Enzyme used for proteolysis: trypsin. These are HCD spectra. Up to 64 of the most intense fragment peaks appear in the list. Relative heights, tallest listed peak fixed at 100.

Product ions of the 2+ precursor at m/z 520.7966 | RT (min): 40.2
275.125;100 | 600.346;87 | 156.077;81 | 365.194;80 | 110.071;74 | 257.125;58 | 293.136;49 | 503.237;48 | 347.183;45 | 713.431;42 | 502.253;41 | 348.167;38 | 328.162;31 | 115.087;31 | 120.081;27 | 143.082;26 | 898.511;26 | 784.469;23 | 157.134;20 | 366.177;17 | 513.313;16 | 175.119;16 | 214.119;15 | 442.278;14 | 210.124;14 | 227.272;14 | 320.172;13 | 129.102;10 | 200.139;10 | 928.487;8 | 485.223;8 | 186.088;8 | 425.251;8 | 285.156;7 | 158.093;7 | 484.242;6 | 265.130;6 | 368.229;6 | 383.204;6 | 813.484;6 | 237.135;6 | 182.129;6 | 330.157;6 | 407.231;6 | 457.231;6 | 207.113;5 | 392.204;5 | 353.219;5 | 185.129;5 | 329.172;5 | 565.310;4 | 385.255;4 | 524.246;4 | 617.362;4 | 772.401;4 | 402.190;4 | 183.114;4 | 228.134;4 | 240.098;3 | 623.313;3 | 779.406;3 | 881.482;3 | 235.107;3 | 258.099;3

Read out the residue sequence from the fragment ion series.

Neutral mass 1039.579 Da (precursor m/z 520.7966, 2+).

Beginning at water plus a proton (19.018), read the y ions from the C-terminus:
y1 175.119: +156.101 = R
y3 385.255: +210.136 = a gap that fits L/I + P (order open)
y4 442.278: +57.023 = G
y5 513.313: +71.035 = A
y6 600.346: +87.033 = S
y7 713.431: +113.085 = L/I
y8 784.469: +71.038 = A
y9 898.511: +114.042 = N
From the last y ion to the intact peptide (MH+): 142.07 = a mass that would fit A + A

Stepping through the b ions from the N-terminus, beginning from a proton (1.007):
b(n) 143.082: +142.075 = a mass that would fit A + A
b(n) 257.125: +114.043 = N
b(n) 328.162: +71.037 = A

Result: <142.075>NALSAG<210.136>R, incomplete where a mass is shown. Read L as L or I.

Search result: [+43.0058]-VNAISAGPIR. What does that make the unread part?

[+43.0058]-V accounts for the 142.075 gap (calc. 142.074).
PI accounts for the 210.136 gap (calc. 210.137).
Calculated mass 1039.577 Da; observed 1039.579 Da.

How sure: strong
Ion assignments: a1+ 115.087; b1+ 143.082; y1-NH3+ 158.093; y1+ 175.119; b2-NH3+ 240.098; b2+ 257.125; b3+ 328.162; y3-NH3+ 368.229; y3+ 385.255; y4-NH3+ 425.251; y4+ 442.278; y5+ 513.313; y6+ 600.346; y7+ 713.431; y8+ 784.469; y9-NH3+ 881.482; y9+ 898.511